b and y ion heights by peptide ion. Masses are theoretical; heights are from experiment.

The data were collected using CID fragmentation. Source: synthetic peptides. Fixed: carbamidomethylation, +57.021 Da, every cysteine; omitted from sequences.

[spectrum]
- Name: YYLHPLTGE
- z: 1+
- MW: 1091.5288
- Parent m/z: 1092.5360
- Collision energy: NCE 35
M/Z | Relative | Annotation
:--- | :--- | :---
945.483 | 480 | b8
929.473 | 60 | y8
888.461 | 620 | b7
787.414 | 430 | b6
766.409 | 180 | y7
674.330 | 70 | b5
653.325 | 210 | y6
577.277 | 1000 | b4
516.266 | 510 | y5
440.218 | 20 | b3
419.214 | 60 | y4
327.134 | 20 | b2

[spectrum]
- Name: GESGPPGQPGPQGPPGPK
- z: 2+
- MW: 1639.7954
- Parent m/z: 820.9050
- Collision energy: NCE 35
M/Z | Relative | Annotation
:--- | :--- | :---
1310.685 | 10 | y14
1213.632 | 50 | y13
1146.517 | 30 | b13
1116.580 | 30 | y12
1089.496 | 40 | b12
1059.558 | 30 | y11
931.500 | 1000 | y10
864.385 | 20 | b10
834.447 | 20 | y9
777.425 | 40 | y8
727.873 | 130 | y16++
710.310 | 310 | b8
684.357 | 140 | y15++
655.846 | 390 | y14++
582.252 | 20 | b7
552.314 | 60 | y6
495.293 | 40 | y5

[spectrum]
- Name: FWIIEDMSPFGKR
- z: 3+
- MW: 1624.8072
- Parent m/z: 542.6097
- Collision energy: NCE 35
M/Z | Relative | Annotation
:--- | :--- | :---
739.877 | 60 | y12++
646.837 | 1000 | y11++
590.295 | 140 | y10++
533.753 | 70 | y9++
469.232 | 20 | y8++
447.239 | 30 | b3
411.718 | 20 | y7++
334.155 | 180 | b2
175.119 | 30 | y1

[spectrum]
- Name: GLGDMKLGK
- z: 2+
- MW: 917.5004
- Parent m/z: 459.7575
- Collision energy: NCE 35
M/Z | Relative | Annotation
:--- | :--- | :---
772.402 | 60 | b8
748.402 | 1000 | y7
715.381 | 100 | b7
691.381 | 90 | y6
602.297 | 30 | b6
576.354 | 220 | y5
474.202 | 40 | b5
445.313 | 70 | y4
431.247 | 140 | y8++
374.705 | 580 | y7++
346.194 | 20 | y6++
343.161 | 90 | b4
317.218 | 80 | y3
288.681 | 50 | y5++
228.134 | 40 | b3
204.134 | 70 | y2
171.113 | 170 | b2
147.113 | 20 | y1

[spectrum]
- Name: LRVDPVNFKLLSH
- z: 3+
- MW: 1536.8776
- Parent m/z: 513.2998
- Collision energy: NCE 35
M/Z | Relative | Annotation
:--- | :--- | :---
941.520 | 111 | b8
858.483 | 185 | y7
794.452 | 148 | b7
744.440 | 185 | y6
712.904 | 74 | y12++
691.911 | 296 | b12++
680.409 | 333 | b6
648.395 | 148 | b11++
634.854 | 111 | y11++
597.372 | 259 | y5
591.853 | 148 | b10++
585.319 | 111 | y10++
581.341 | 222 | b5
527.806 | 1000 | y9++
484.288 | 963 | b4
479.279 | 74 | y8++
471.264 | 111 | b8++
469.277 | 296 | y4
429.745 | 185 | y7++
397.730 | 74 | b7++
372.724 | 111 | y6++
369.261 | 37 | b3
356.193 | 74 | y3
340.708 | 74 | b6++
291.174 | 37 | b5++
243.109 | 74 | y2
235.142 | 74 | y4++
185.134 | 111 | b3++
156.077 | 148 | y1

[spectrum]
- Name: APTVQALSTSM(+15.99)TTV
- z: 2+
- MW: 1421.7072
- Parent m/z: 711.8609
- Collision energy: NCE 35
M/Z | Relative | Annotation
:--- | :--- | :---
1204.588 | 80 | b12
1103.540 | 80 | b11
1054.509 | 80 | y10
956.505 | 50 | b10
926.450 | 110 | y9
869.473 | 90 | b9
855.413 | 90 | y8
768.425 | 170 | b8
742.329 | 820 | y7
681.393 | 1000 | b7
655.297 | 180 | y6
568.309 | 120 | b6
554.249 | 120 | y5
497.272 | 140 | b5
467.217 | 40 | y4
369.213 | 30 | b4
320.182 | 30 | y3
219.134 | 20 | y2

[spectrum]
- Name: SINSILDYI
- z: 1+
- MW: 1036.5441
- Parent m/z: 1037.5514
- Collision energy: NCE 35
M/Z | Relative | Annotation
:--- | :--- | :---
906.457 | 1000 | b8
837.435 | 20 | y7
743.393 | 210 | b7
723.392 | 20 | y6
636.360 | 40 | y5
628.366 | 100 | b6
523.276 | 30 | y4
515.282 | 130 | b5
410.192 | 10 | y3
402.198 | 40 | b4

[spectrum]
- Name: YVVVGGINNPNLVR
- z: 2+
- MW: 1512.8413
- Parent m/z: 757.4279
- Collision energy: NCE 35
M/Z | Relative | Annotation
:--- | :--- | :---
1339.737 | 110 | b13
1251.717 | 90 | y12
1240.668 | 70 | b12
1152.648 | 360 | y11
1127.584 | 10 | b11
1053.580 | 1000 | y10
1013.541 | 20 | b10
996.559 | 380 | y9
939.537 | 130 | y8
916.489 | 190 | b9
826.453 | 540 | y7
802.446 | 90 | b8
712.410 | 260 | y6
688.403 | 240 | b7
675.896 | 20 | y13++
626.362 | 350 | y12++
598.367 | 520 | y5
576.828 | 380 | y11++
575.319 | 90 | b6
527.294 | 70 | y10++
518.297 | 70 | b5
501.314 | 30 | y4
498.783 | 20 | y9++
470.272 | 20 | y8++
461.276 | 130 | b4
387.271 | 30 | y3
362.207 | 230 | b3
274.187 | 50 | y2
263.139 | 180 | b2